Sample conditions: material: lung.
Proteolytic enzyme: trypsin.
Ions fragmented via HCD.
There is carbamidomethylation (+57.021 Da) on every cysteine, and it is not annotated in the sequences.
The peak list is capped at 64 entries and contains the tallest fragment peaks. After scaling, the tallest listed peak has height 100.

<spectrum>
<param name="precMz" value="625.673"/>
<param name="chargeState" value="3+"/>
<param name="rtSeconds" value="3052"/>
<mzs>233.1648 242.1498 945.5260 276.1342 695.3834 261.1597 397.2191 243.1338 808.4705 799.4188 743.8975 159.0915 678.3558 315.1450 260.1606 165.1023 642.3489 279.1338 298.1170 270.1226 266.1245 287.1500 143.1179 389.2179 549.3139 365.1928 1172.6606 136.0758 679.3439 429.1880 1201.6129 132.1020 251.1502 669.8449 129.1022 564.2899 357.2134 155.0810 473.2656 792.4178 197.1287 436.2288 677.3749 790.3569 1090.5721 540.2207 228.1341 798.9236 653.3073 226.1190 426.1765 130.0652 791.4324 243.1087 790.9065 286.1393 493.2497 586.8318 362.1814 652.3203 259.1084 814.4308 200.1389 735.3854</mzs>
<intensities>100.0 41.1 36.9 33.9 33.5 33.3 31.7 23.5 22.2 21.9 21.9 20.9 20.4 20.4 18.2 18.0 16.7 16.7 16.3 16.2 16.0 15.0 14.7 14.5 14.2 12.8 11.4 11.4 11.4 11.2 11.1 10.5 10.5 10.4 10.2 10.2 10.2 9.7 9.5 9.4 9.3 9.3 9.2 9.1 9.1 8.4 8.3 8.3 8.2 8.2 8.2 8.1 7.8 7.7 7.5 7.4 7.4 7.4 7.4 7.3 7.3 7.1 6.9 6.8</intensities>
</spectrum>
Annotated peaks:
132.1020	y1
159.0915	Imm-W
200.1389	internal-NI-CO
228.1341	internal-NI
233.1648	a2
242.1498	y2-H2O
243.1087	internal-QN
243.1338	y2-NH3
251.1502	internal-IH
260.1606	y2
261.1597	b2
266.1245	internal-HQ
276.1342	internal-FQ
287.1500	internal-QW-CO
315.1450	internal-QW
365.1928	internal-NIH
389.2179	b3
397.2191	y3
429.1880	internal-WQN
436.2288	internal-GLHQ
473.2656	y9++
493.2497	internal-QNIH
586.8318	y11++
642.3489	y12-NH3++
678.3558	y7-NH3
695.3834	y7
735.3854	y13-NH3++
743.8975	y13++
799.4188	b14-H2O++
808.4705	y8
945.5260	y9
1172.6606	y11
Suggested sequence: IFQWQNIHLAGGLHQL
Est. probability: 99%
Theoretical neutral mass: 1873.9951 Da; Explained intensity: 67%; Backbone bonds with an ion: 9 of 15; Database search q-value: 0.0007; Measured neutral mass: 1873.997 Da